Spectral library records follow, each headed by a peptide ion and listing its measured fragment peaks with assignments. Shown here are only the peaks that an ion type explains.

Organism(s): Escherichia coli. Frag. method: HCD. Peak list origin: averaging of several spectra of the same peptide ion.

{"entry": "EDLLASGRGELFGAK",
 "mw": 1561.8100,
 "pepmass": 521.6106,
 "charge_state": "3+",
 "moz": [120.081,129.066,129.103,130.087,147.113,157.134,159.077,185.129,199.181,200.140,201.124,205.098,215.139,217.082,218.150,227.066,227.176,229.118,243.134,245.077,275.172,340.151,358.161,372.198,422.241,453.236,467.760,511.276,535.325,537.789,546.794,594.331,603.336,659.878,717.391,721.388],
 "i": [24,1,35,19,28,5,2,4,8,4,8,6,5,8,9,13,3,3,4,20,14,8,5,1,7,4,7,39,3,5,100,2,44,14,5,3],
 "label": ["F immonium","internal-GA","y1-H2O","y1-NH3","y1","internal-LA-CO","internal-AS","internal-LA","internal-LL-CO","y2-H2O","y2-NH3","internal-FG","internal-EL-CO","a2","y2","b2-H2O","internal-LL","internal-DL","internal-EL","b2","y3","b3-H2O","b3","internal-ASGR","y4","b4-H2O","y9++","y10++","y5","y11-H2O++","y11++","y12-H2O++","y12++","y13++","y14++","y7"]}
Confidence in the match: secure, 99%

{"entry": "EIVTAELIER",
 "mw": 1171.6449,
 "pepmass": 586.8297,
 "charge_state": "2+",
 "moz": [84.045,86.097,102.055,145.097,158.092,173.092,173.128,175.119,183.113,185.165,199.180,201.087,201.123,213.160,215.139,225.123,227.175,287.135,302.134,304.161,314.171,324.191,342.202,400.219,407.229,415.218,417.246,425.239,496.276,530.329,641.362,659.372,730.409,813.446,831.456,930.525],
 "i": [8,42,7,7,3,8,11,32,7,4,4,3,14,2,100,10,7,3,6,11,2,5,3,2,10,4,10,7,2,19,2,25,34,2,59,35],
 "label": ["E-H2O immonium","L/I immonium","a1","internal-TA-CO","y1-NH3","internal-TA","internal-VT-CO","y1","internal-VT-H2O","internal-IV-CO","internal-LI-CO","internal-AE","internal-VT","internal-IV","a2","b2-H2O","internal-LI","y2-NH3","internal-TAE","y2","internal-AEL","b3-H2O","b3","y3-NH3","y7-H2O++","internal-TAEL","y3","b4-H2O","b5-H2O","y4","y5-H2O","y5","y6","y7-H2O","y7","y8"]}
Confidence in the match: secure, 99%